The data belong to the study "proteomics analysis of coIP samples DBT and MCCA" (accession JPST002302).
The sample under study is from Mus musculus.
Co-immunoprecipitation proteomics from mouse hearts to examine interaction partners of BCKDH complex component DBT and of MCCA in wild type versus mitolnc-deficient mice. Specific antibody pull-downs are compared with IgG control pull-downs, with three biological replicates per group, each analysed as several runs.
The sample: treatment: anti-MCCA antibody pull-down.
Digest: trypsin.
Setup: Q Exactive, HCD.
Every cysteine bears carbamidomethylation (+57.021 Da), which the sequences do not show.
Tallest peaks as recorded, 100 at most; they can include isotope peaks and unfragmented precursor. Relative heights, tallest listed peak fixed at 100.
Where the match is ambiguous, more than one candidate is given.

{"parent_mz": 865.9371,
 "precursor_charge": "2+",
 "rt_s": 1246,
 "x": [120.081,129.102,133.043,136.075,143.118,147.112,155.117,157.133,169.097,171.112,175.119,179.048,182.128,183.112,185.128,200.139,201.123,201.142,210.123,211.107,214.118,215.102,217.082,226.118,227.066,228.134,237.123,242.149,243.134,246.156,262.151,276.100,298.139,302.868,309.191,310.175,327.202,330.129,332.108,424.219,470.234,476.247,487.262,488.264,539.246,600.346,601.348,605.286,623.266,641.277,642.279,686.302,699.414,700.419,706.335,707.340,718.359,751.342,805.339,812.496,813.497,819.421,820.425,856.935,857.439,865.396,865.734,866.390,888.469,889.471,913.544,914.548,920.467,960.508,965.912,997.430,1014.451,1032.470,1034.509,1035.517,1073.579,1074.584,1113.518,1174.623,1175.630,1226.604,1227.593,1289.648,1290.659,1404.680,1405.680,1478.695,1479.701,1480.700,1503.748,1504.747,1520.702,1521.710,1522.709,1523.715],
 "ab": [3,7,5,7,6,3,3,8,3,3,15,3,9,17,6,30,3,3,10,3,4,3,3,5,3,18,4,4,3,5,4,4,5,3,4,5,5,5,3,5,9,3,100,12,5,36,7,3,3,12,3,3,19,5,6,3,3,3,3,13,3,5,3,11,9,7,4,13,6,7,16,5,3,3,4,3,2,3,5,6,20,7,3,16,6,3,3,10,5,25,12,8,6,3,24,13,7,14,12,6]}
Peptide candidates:
1. QVVDDTCTLVIPQSR | firm
Modifications: only the fixed ones
Calculated monoisotopic mass: 1729.8669 Da
Error: -4.2 ppm
Explained intensity: 67%
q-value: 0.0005
Source protein: Titin (Ttn, A2ASS6)
Explained peaks: C(cam) immonium = 133.043, y1 = 175.119, a2 = 200.139, a2 isotope = 201.142, b2-H2O = 210.123, b2-NH3 = 211.107, internal VD = 215.102, internal DT = 217.082, internal PQ = 226.118, b2 = 228.134, y2 = 262.151, b3-H2O = 309.191, b3-NH3 = 310.175, b3 = 327.202, internal VDD = 330.129, internal DDT = 332.108, b4-H2O = 424.219, y4-NH3 = 470.234, y4 = 487.262, y4 isotope = 488.264, b5-H2O = 539.246, y5 = 600.346, y5 isotope = 601.348, b6-NH3 = 641.277, b6-NH3 isotope = 642.279, y6 = 699.414, y6 isotope = 700.419, y7 = 812.496, y7 isotope = 813.497, p-H2O^2+ = 856.935, p-H2O^2+ isotope = 857.439, y8 = 913.544, y8 isotope = 914.548, b9-H2O = 1014.451, b9 = 1032.470, y9 = 1073.579, y9 isotope = 1074.584, b10-H2O = 1113.518, y10 = 1174.623, y10 isotope = 1175.630, b11-H2O = 1226.604, b11-NH3 = 1227.593, y11 = 1289.648, y11 isotope = 1290.659, y12 = 1404.680, y12 isotope = 1405.680, y13 = 1503.748, y13 isotope = 1504.747